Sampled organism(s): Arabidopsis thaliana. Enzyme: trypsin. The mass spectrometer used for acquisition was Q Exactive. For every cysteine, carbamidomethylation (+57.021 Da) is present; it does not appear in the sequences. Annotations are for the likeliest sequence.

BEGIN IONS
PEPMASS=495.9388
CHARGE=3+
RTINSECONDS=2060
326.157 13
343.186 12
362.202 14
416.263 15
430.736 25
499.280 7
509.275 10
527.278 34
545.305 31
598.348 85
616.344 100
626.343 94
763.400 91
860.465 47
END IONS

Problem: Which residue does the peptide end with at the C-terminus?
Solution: R (arginine).

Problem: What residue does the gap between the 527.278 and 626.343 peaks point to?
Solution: Observed difference: 99.065. Matching residue: valine (V). Residue mass: 99.068.

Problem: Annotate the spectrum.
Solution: 416.263 y3, 545.305 y4, 616.344 y5, 860.465 y7, 430.736 y7++, 343.186 b2, 527.278 b4, 626.343 b5, 362.202 b6++, 499.280 a4, 598.348 a5

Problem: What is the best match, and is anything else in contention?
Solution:
* WRPSVPFAEQLR | 99%